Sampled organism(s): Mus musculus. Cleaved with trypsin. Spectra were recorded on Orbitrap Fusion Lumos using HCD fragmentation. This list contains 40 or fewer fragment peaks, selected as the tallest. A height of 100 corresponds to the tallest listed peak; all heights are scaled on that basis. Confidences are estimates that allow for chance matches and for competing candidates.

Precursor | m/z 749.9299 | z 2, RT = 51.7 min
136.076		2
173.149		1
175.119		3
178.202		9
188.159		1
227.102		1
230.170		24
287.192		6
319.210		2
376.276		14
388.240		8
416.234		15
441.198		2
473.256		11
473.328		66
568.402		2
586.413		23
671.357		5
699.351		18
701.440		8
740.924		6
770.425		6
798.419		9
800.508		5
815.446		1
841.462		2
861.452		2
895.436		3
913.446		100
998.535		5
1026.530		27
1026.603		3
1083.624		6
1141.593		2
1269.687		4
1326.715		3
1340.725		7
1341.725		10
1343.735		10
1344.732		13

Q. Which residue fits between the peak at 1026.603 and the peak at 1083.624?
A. Difference 57.021, in line with glycine (G) (residue mass 57.021).

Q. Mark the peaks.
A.
ion	m/z
y1+ +K(tmt)	376.28
y2+ +P	473.33
y3+ +I	586.41
y4+ +D	701.44
y5+ +V	800.51
y7+ +PE	1026.60
y8+ +G	1083.62
b1+ +(tmt)-G	287.19
b2+ +E	416.23
b3+ +G	473.26
b5+ +PE	699.35
b6+ +V	798.42
b7+ +D	913.45
b8+ +I	1026.53
y3-H2O+	568.40
b7-H2O+	895.44
a2+	388.24
a5+	671.36
a6+	770.43
a8+	998.54
prec-H2O++	740.92
internal PE	227.10
internal PEVD	441.20
whole tag	230.17

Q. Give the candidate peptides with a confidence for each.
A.
- (tmt)-GEGPEVDIPK(tmt) | 0.99

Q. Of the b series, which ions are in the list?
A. b1, b2, b3, b5, b6, b7 and b8.